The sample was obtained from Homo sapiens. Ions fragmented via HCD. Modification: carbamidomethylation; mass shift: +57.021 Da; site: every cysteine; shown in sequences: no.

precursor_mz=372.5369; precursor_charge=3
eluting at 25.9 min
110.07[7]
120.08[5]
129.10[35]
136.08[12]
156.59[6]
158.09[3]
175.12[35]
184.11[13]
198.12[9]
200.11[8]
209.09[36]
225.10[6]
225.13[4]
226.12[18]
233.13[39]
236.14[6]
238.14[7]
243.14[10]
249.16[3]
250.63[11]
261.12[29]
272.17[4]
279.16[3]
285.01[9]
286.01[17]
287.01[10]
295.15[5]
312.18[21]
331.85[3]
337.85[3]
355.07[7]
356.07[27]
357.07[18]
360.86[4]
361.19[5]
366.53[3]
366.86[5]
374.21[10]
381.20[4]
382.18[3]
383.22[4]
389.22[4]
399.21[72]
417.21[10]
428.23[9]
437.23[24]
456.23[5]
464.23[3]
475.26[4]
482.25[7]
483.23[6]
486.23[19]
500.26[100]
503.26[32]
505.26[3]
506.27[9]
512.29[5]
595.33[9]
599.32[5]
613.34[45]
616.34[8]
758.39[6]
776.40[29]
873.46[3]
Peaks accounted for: {"175.12": "y1", "312.18": "y2", "156.59": "y2 2+", "399.21": "y3", "200.11": "y3 2+", "500.26": "y4", "250.63": "y4 2+", "613.34": "y5", "776.40": "y6", "873.46": "y7", "437.23": "y7 2+", "243.14": "b2", "503.26": "b4", "616.34": "b5", "158.09": "y1-NH3", "295.15": "y2-NH3", "381.20": "y3-H2O", "382.18": "y3-NH3", "482.25": "y4-H2O", "483.23": "y4-NH3", "595.33": "y5-H2O", "758.39": "y6-H2O", "428.23": "y7-H2O 2+", "225.13": "b2-H2O", "226.12": "b2-NH3", "486.23": "b4-NH3", "599.32": "b5-NH3", "366.53": "p-H2O 3+", "366.86": "p-NH3 3+", "225.10": "SH internal", "233.13": "PY-CO internal", "261.12": "PY internal", "374.21": "PYL internal", "389.22": "KPY internal", "110.07": "H immonium", "136.08": "Y immonium"}
Ranked matches: {"NKPYLTSHR": "near certain, 99%"}
Mods: none
Error: +0.5 ppm
Bond coverage: 7 of 8
Protein's organism: Homo sapiens